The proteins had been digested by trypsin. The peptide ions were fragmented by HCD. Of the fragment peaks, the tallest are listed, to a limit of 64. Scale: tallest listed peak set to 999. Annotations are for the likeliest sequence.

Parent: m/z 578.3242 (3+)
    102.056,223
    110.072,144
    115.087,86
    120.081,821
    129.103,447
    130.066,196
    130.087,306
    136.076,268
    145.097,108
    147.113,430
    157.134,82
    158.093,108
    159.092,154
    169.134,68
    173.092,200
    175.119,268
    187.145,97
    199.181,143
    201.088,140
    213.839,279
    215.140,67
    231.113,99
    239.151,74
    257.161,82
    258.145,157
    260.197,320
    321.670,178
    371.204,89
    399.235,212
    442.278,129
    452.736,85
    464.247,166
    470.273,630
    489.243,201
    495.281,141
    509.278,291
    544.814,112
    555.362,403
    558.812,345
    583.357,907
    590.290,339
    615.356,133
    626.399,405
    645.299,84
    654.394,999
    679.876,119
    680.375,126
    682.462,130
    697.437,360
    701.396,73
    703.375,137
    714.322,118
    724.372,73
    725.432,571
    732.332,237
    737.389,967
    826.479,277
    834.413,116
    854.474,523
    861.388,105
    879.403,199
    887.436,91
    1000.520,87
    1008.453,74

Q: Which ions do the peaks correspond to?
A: y1 at 147.113, y2 at 260.197, b3 at 371.204, b5 2+ at 321.670, b7 2+ at 452.736, b8 2+ at 509.278, b9 2+ at 558.812, b10 2+ at 615.356, b11 2+ at 679.876, b12 2+ at 737.389, y1-H2O at 129.103, y1-NH3 at 130.087, b2-NH3 at 239.151, b6-NH3 at 724.372, b7-NH3 at 887.436, b8-NH3 at 1000.520, imm. E at 102.056, imm. Y at 136.076, b11 2+ 13C at 680.375

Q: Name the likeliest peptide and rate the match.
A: VRDRDVYLVIEDLK, probability 99%

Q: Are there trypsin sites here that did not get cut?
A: 2 (after R2 and R4).

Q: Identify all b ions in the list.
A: b3, b5, b7, b8, b9, b10, b11 and b12.

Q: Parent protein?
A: HAUS augmin-like complex subunit 1 (HAUS1, Q96CS2, Homo sapiens), residues 46 to 59.

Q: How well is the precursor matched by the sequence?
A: From the calculated m/z, 578.3246, an error of -0.7 ppm follows.